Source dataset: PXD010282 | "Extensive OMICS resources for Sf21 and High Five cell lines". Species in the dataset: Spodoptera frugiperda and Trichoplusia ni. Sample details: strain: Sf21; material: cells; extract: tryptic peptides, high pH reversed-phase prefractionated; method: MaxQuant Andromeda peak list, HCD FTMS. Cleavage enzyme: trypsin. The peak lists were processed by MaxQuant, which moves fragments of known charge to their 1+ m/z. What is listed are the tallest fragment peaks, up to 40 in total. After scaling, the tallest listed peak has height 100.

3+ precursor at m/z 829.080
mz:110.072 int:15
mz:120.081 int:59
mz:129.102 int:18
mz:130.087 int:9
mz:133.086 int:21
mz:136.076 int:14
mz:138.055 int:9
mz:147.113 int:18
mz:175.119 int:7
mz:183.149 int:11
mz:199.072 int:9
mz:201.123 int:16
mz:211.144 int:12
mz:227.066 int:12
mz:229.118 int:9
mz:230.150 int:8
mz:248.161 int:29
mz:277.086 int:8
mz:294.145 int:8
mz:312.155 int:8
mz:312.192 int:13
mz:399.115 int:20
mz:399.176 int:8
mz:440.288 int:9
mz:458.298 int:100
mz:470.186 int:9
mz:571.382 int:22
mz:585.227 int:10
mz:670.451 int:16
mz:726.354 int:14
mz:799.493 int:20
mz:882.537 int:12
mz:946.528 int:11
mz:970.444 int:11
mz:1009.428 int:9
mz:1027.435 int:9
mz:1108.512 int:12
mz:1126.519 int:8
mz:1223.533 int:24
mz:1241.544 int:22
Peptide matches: {"EDGDVFNHLVDINAM[Oxidation]EVLPLTK": "90%"}
Explained intensity: 78%; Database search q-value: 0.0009; Precursor neutral mass: 2484.218 Da; Residues the ladder does not order: E1-V10, I12-A14, P19-L20
Interpreted peaks:
147.113: y1+
248.161: y2+
458.298: y4+
571.382: y5+
670.451: y6+
799.493: y7+
946.528: y8+
1126.519: b10+
1241.544: b11+
129.102: y1-H2O+
130.087: y1-NH3+
230.150: y2-H2O+
440.288: y4-H2O+
227.066: b2-H2O+
399.115: b4-H2O+
1108.512: b10-H2O+
1223.533: b11-H2O+
183.149: internal-LP-CO
201.123: internal-DI-CO
211.144: internal-LP
229.118: internal-DI
277.086: internal-M[Oxidation]E
312.192: internal-PLT
399.176: internal-FNH
110.072: imm(H)
120.081: imm(F)